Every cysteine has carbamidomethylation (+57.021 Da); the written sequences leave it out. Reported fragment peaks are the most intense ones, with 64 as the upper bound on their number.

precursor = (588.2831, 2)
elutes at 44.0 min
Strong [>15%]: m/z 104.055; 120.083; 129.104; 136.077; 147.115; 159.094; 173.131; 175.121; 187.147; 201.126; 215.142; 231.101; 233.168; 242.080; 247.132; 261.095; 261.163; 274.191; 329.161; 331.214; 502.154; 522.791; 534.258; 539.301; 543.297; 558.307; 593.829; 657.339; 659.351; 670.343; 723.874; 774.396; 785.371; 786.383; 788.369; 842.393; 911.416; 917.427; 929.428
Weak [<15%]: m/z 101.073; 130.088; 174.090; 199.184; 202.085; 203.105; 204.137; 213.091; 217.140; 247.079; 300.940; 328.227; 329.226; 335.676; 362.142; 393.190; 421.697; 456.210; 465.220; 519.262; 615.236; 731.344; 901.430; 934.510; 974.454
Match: RGDPLMDGSID (confidence 99%)
Monoisotopic mass: 1174.5288 Da | Precursor mass error: +19.4 ppm | Matched intensity: 30% | Backbone bonds with an ion: 6 of 10 | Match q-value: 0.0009 | Protein's organism: Brochothrix thermosphacta | Neutral mass: 1174.552 Da | Peptide ends: one end was not made by the enzyme
Peak identities: {"immonium M": 104.06, "y2+": 247.13, "b3+": 329.16, "b6++": 335.68, "b7++": 393.19, "b8++": 421.70, "b9-H2O++": 456.21, "b9++": 465.22, "b5+": 539.30, "b6+": 670.34, "b7+": 785.37, "b8+": 842.39, "a9+": 901.43, "b9-H2O+": 911.42, "b9+": 929.43}

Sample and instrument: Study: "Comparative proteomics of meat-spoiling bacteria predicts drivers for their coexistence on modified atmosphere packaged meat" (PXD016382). Recorded for this sample: material: bacterial cells; medium: meat simulation medium; time: exponential growth phase. Proteolysis: trypsin. Spectra from Q Exactive HF-X, fragmentation method HCD.